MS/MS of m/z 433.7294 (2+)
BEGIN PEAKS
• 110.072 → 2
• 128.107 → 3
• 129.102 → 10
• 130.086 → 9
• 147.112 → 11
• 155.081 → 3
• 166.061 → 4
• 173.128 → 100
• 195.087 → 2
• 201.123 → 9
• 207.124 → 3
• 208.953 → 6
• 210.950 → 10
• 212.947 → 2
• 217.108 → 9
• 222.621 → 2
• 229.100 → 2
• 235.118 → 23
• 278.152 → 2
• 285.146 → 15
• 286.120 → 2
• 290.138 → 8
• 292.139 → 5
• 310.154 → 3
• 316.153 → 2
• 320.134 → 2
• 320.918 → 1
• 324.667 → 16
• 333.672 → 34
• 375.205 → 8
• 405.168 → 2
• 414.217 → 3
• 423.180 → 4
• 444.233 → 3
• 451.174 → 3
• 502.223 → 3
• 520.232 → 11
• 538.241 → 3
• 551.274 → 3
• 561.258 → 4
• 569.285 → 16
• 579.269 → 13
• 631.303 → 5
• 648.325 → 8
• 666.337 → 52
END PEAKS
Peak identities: {"110.072": "H immonium", "129.102": "y1-H2O", "130.086": "y1-NH3", "147.112": "y1", "155.081": "internal GP", "173.128": "a2", "195.087": "internal HG", "201.123": "b2", "207.124": "internal PH-CO", "229.100": "internal PM", "235.118": "internal PH", "278.152": "y2", "285.146": "y5(2+)", "286.120": "internal GPM", "292.139": "internal PHG", "333.672": "y6(2+)", "375.205": "y3", "414.217": "y4-H2O", "423.180": "internal HGPM", "520.232": "internal PHGPM", "569.285": "y5", "666.337": "y6"}
Peptide call: SLPHGPMK
Match probability: 0.99
Modifications: none
Molecular formula: C38H63N11O10S
Calculated mass: 865.4480 Da
Precursor mass error: -4.3 ppm
From protein: Hyccin (HYCC1, Q9BYI3)
Neutral mass: 865.444 Da

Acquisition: The sample under study is from Homo sapiens. Spectra were acquired by HCD fragmentation.